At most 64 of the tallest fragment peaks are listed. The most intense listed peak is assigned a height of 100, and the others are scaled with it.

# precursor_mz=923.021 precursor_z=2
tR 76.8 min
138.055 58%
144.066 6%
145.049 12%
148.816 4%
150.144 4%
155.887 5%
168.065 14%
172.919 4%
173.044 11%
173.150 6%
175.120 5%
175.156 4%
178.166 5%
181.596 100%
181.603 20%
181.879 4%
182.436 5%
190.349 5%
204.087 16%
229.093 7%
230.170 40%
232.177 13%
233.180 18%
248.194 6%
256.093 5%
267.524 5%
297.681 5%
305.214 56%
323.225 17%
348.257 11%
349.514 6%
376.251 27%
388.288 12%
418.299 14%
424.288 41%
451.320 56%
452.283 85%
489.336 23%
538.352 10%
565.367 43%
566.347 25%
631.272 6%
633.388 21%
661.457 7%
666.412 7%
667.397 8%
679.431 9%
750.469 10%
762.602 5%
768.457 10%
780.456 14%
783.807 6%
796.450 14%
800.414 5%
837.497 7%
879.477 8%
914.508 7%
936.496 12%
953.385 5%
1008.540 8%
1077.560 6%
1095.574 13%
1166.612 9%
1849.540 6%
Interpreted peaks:
  451.320 y1 +K(tmtpro)
  566.347 y2 +D
  679.431 y3 +I
  750.469 y4 +A
  837.497 y5 +S
  452.283 b1 +(tmtpro)-F
  565.367 b2 +L
  666.412 b3 +T
  780.456 b4 +N
  1008.540 b6 +NN
  1095.574 b7 +S
  1166.612 b8 +A
  1077.560 b7-H2O
  424.288 a1
  914.508 parent-NH3++
  305.214 whole tag
Proposed peptide: (tmtpro)-FLTNNNSAIDK(tmtpro) (0.99)
PTMs: a TMTpro tag on the N-terminus and a TMTpro tag on K11
Elemental formula: C69[13C]14H135N17[15N]4O25
Intensity explained: 39%
Cleavages seen: 9 of 10
Protein: Cytochrome P450 1A2 (Cyp1a2, P00186)
Organism: Mus musculus
Neutral mass: 1844.027 Da

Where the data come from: Organism(s): Mus musculus. Mouse liver proteins digested with trypsin, peptides labelled with TMTpro 16-plex, pooled 1:1 across channels, C18 SPE; Orbitrap Eclipse LC-MS with hrMS2, SPS-MS3 or RTS-MS3 acquisition, with or without FAIMS. Sample details: material: liver; mixed channels: liver from 8 mouse strains (129S1/SvImJ, A/J, C57BL/6J, CAST/EiJ, NOD/ShiLtJ, NZO/HlLtJ, PWK/PhJ, WSB/EiJ). The digesting enzyme was trypsin. Run on Orbitrap Eclipse, fragmented with HCD.